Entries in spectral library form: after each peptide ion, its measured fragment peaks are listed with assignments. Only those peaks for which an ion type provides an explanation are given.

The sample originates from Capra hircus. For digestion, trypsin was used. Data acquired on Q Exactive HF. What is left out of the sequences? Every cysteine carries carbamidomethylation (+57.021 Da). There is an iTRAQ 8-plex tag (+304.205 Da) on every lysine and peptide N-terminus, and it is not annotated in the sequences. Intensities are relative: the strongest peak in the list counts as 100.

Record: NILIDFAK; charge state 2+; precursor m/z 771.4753
{305.21, 10%} tag ion
{391.26, 7%} a1
{419.25, 100%} b1
{451.31, 25%} y1
{504.34, 27%} a2
{522.35, 10%} y2
{532.34, 54%} b2
{617.42, 8%} a3
{645.42, 48%} b3
{669.42, 16%} y3
{758.50, 12%} b4
{784.44, 11%} y4
{873.53, 31%} b5
{897.53, 7%} y5
{1010.61, 7%} y6
{1020.60, 10%} b6
{1091.64, 4%} b7
Estimated probability: 99%

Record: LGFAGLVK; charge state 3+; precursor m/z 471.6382
{305.21, 18%} tag ion
{390.30, 7%} a1
{418.29, 46%} b1
{451.31, 100%} y1
{475.31, 81%} b2
{550.38, 41%} y2
{594.39, 31%} a3
{622.38, 57%} b3
{665.42, 6%} a4
{693.42, 25%} b4
{720.49, 6%} y4
{750.44, 74%} b5
{863.52, 6%} b6
Estimated probability: 99%

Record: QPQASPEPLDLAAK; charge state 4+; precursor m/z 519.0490
{101.07, 7%} immonium Q
{183.15, 17%} int PL-28
{198.12, 5%} int PQ-28
{199.11, 8%} int PE-28
{211.14, 8%} int PL
{226.12, 23%} int PQ
{227.10, 16%} int PE
{297.16, 8%} int PQA
{305.21, 10%} tag ion
{326.17, 61%} int PLD
{384.19, 10%} int PQAS
{405.27, 9%} a1
{433.27, 100%} b1
{451.31, 37%} y1
{522.35, 37%} y2
{552.26, 9%} int PEPLD
{593.39, 18%} y3
{610.28, 18%} int PQASPE
{658.38, 7%} b3
{729.42, 6%} b4
{798.43, 5%} b5-18
{816.45, 9%} b5
{821.50, 5%} y5
{1042.54, 10%} b7
Estimated probability: 99%

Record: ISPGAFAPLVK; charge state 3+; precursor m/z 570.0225
{141.10, 10%} int AP-28
{155.08, 9%} int PG
{169.10, 6%} int AP
{183.15, 56%} int PL-28
{211.14, 26%} int PL
{226.12, 10%} int PGA
{380.76, 6%} y4^2+
{390.30, 13%} a1
{418.29, 37%} b1
{451.32, 62%} y1
{477.33, 5%} a2
{487.32, 17%} b2-18
{505.33, 32%} b2
{550.38, 47%} y2
{659.40, 47%} b4
{663.47, 18%} y3
{702.44, 33%} a5
{730.44, 100%} b5
{760.52, 30%} y4
{849.51, 11%} a6
{877.50, 22%} b6
{948.54, 19%} b7
Estimated probability: 99%